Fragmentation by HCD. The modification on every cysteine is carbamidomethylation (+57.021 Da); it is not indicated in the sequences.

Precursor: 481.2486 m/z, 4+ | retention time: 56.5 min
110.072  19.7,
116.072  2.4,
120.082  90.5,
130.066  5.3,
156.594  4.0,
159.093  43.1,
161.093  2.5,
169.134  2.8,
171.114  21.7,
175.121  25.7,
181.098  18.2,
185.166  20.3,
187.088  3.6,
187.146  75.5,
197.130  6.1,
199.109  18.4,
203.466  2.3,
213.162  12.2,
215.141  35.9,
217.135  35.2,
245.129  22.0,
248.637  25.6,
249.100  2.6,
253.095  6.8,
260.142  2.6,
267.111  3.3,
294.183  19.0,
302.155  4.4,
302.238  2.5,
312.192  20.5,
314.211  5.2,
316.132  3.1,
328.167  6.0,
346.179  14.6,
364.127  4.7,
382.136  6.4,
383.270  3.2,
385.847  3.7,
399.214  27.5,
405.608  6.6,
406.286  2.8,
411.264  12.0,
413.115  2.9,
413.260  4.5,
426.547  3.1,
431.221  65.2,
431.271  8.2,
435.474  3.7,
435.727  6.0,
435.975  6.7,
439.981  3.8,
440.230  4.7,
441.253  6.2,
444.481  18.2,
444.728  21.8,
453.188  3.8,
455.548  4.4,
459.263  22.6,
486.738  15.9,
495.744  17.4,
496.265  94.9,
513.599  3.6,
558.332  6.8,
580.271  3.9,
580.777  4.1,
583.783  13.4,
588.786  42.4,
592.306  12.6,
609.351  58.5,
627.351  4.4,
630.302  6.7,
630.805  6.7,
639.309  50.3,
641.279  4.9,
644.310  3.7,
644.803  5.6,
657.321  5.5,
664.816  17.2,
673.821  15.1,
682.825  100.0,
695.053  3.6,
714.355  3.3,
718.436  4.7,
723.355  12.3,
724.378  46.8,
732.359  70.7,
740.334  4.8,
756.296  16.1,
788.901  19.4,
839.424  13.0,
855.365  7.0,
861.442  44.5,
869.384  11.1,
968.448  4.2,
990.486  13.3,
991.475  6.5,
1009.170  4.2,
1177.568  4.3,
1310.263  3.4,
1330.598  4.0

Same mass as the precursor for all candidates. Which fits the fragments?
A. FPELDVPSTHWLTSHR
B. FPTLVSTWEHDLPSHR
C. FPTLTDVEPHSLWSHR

FPTLVSTWEHDLPSHR (B). Matched b and y fragment ions: 6 for A, 24 for B and 10 for C.

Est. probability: 0.99
Peak assignments: 110.07 = imm(H); 120.08 = imm(F); 156.59 = y2²⁺; 159.09 = imm(W); 171.11 = int PT-CO; 175.12 = y1; 181.10 = int PT-H2O; 185.17 = int LV-CO; 187.15 = int TL-CO; 197.13 = int TL-H2O; 199.11 = int PT; 213.16 = int LV; 215.14 = int TL; 217.14 = a2; 245.13 = b2; 248.64 = y4²⁺; 249.10 = int EH-H2O; 253.10 = int HD; 267.11 = int EH; 294.18 = int PTL-H2O; 312.19 = int PTL; 314.21 = int TLV; 316.13 = int WE; 328.17 = b3-H2O; 346.18 = b3; 364.13 = int EHD-H2O; 382.14 = int EHD; 399.21 = y3; 411.26 = int PTLV; 431.22 = y7²⁺; 431.27 = a4; 441.25 = b4-H2O; 444.48 = y15⁴⁺; 453.19 = int WEH; 455.55 = y11³⁺; 459.26 = b4; 486.74 = y8-H2O²⁺; 495.74 = y8²⁺; 496.27 = y4; 558.33 = b5; 580.27 = y9-NH3²⁺; 580.78 = y9-NH3²⁺ M+1; 588.79 = y9²⁺; 592.31 = y15³⁺; 609.35 = y5; 627.35 = b6-H2O; 630.30 = y10-H2O²⁺; 630.81 = y10-H2O²⁺ M+1; 639.31 = y10²⁺; 657.32 = b11²⁺; 673.82 = y11-H2O²⁺; 682.83 = y11²⁺; 723.36 = y12-H2O²⁺; 724.38 = y6; 732.36 = y12²⁺; 788.90 = y13²⁺; 839.42 = y14²⁺; 861.44 = y7; 990.49 = y8